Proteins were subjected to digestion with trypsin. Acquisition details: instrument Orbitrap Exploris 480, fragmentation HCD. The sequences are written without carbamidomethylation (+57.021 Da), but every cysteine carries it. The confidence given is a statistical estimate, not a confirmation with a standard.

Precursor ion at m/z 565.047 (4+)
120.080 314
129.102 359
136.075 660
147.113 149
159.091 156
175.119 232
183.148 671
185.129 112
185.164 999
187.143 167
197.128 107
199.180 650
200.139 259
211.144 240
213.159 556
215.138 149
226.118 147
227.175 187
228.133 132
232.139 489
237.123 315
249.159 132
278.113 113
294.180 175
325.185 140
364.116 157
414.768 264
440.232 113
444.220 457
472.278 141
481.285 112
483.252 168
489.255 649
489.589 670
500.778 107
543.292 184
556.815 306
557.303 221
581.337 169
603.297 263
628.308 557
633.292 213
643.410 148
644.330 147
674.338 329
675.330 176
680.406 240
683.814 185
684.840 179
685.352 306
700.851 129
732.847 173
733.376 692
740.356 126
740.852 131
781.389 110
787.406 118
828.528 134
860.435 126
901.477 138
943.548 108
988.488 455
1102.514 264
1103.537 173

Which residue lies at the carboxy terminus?
R, arginine.

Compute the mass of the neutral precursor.
Neutral mass: 2256.159 Da; formula: (m/z − 1.00728) × 4.

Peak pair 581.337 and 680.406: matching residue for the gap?
Difference 99.069, in line with valine (V) (residue mass 99.068).

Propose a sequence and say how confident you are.
NIKPQVLSEM[Oxidation]ISNLAYQHR (confident)

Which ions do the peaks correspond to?
- 136.075: Imm-Y
- 175.119: y1
- 200.139: a2
- 228.133: b2
- 440.232: y3
- 581.337: b5
- 603.297: y4
- 674.338: y5
- 680.406: b6
- 700.851: y12-CH4SO^2
- 732.847: y12^2
- 787.406: y6
- 988.488: y8

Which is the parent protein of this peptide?
Proteasome subunit beta type-3 (pbs-3, Q23237), residues 81 to 99.

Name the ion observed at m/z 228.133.
At m/z 228.133: b2, corresponding to the first 2 residues (NI), charge 1+.